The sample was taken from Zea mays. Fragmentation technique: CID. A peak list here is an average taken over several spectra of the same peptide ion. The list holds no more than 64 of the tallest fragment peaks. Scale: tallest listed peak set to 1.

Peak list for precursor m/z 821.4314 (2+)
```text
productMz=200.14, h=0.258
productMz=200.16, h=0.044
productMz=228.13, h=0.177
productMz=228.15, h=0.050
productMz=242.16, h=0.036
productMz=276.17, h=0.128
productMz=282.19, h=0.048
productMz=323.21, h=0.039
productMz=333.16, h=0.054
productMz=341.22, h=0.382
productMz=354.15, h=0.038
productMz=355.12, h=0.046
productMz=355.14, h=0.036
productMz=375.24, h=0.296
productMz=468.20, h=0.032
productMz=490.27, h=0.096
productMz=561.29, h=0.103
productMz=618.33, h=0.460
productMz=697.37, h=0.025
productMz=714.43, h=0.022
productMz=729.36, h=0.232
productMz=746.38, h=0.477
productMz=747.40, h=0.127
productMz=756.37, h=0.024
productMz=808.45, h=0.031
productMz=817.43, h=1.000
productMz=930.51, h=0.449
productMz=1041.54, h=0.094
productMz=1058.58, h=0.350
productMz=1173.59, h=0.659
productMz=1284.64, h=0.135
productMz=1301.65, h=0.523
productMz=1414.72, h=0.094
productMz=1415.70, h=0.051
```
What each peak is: 200.14 is a2, 228.13 is b2, 276.17 is y2, 323.21 is b3-H2O, 341.22 is b3, 375.24 is y3, 490.27 is y4, 561.29 is y5, 618.33 is y6, 729.36 is y7-NH3, 746.38 is y7, 747.40 is y7 13C, 808.45 is b7-NH3, 817.43 is y8, 930.51 is y9, 1041.54 is y10-NH3, 1058.58 is y10, 1173.59 is y11, 1284.64 is y12-NH3, 1301.65 is y12, 1414.72 is y13, 1415.70 is y13 13C
Proposed peptide: NLLQDQLAQGADVTR - 99%
Modifications: none | Elemental formula: C68H116N22O25 | Cleavages seen: 12 of 14 | Order not shown by the fragments: N1-L2, T14-R15